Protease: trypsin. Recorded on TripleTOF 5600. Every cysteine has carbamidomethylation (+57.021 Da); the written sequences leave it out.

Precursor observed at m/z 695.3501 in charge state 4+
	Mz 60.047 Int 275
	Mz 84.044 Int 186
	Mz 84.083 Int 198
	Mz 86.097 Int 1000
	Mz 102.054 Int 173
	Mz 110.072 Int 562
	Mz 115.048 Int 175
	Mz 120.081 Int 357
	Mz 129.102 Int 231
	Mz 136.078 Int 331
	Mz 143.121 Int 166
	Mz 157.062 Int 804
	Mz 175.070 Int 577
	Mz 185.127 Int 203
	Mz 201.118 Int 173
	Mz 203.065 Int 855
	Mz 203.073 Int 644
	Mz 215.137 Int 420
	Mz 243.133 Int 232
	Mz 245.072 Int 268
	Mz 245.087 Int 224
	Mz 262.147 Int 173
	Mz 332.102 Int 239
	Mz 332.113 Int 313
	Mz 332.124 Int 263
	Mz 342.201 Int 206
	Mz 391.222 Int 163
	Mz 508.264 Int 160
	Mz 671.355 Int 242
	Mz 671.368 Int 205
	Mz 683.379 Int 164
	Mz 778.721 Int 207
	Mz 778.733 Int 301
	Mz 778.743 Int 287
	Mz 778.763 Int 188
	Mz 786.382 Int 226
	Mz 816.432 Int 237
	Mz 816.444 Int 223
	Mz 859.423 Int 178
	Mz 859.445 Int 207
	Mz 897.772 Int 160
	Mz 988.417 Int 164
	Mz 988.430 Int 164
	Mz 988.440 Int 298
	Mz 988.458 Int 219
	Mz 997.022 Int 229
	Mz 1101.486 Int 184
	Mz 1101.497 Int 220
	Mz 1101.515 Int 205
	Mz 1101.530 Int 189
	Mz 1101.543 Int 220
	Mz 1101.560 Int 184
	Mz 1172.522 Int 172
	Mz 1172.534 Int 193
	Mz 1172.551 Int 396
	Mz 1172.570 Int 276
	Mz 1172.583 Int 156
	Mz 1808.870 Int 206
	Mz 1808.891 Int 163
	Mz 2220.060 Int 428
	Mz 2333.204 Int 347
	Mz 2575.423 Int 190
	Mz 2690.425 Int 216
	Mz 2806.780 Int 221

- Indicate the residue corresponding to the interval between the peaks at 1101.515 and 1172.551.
  A residue mass of 71.037, that of alanine (A), matches the observed gap of 71.036.

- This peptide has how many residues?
  24 residues long.

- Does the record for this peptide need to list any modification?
  The answer is no.

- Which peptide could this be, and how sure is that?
  SDELLDIALKLEEHALSDDYFVSR
Probability correct: 0.99
Close rivals: none close

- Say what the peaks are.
  86.097  imm. L/I
203.065  b2
175.070  a2
110.072  imm. H
1172.551  y10
120.081  imm. F
136.078  imm. Y
332.113  b3
778.733  y20 3+
988.440  y8
671.355  y5
816.432  y21 3+
997.022  b18 2+
786.382  b7
859.445  y22 3+
342.201  internal LLD
1101.515  y9
84.044  imm. E-H2O
102.054  imm. E
262.147  y2
1808.891  y15
897.772  y23 3+

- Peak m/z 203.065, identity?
  That's b2 at m/z 203.065, in other words the first 2 residues (SD), charge 1+.

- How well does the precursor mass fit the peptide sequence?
  Calc. m/z 695.3513, error -1.7 ppm.

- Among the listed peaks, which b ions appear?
  b2, b3, b7 and b18.

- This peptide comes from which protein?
  Citrate synthase (D3105_21955, A0A2U8NS91), residues 337 to 360 (not unique: other genes encoding it, 1).